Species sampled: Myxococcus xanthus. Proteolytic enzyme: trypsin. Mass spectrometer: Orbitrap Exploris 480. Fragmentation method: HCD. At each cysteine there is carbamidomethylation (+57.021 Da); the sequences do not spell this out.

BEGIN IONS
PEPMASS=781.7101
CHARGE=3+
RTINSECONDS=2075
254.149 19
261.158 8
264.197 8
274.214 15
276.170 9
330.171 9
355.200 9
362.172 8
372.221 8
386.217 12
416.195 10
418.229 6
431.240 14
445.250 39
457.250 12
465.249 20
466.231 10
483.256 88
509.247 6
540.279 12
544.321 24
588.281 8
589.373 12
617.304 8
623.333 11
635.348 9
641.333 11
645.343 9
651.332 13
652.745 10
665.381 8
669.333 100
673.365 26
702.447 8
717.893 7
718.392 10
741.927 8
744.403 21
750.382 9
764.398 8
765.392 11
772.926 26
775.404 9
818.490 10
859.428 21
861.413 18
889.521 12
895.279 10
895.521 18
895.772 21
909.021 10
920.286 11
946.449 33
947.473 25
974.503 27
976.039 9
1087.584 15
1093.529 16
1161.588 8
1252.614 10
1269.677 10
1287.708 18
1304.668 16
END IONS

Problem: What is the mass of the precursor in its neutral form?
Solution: Taking the proton mass 1.00728 off the m/z and then multiplying by 3 gives 2342.108 Da.

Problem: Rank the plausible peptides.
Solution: FVDFLQENVSAFSDAEVGAAAR
Certainty: very high
Other contenders: none

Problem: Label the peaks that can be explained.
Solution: 445.25: y5 | 544.32: y6 | 673.37: y7 | 744.40: y8 | 859.43: y9 | 946.45: y10 | 1093.53: y11 | 861.41: y17++ | 362.17: b3 | 509.25: b4 | 750.38: b6 | 617.30: y13-H2O++

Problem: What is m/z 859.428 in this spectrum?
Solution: m/z 859.428 is assigned as y9, that is, the last 9 residues (DAEVGAAAR), charge 1+.

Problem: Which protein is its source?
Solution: DUF2760 domain-containing protein (BHS09_26740, A0AAE6G3J6), residues 100 to 121; number of other genes with the same peptide: 1.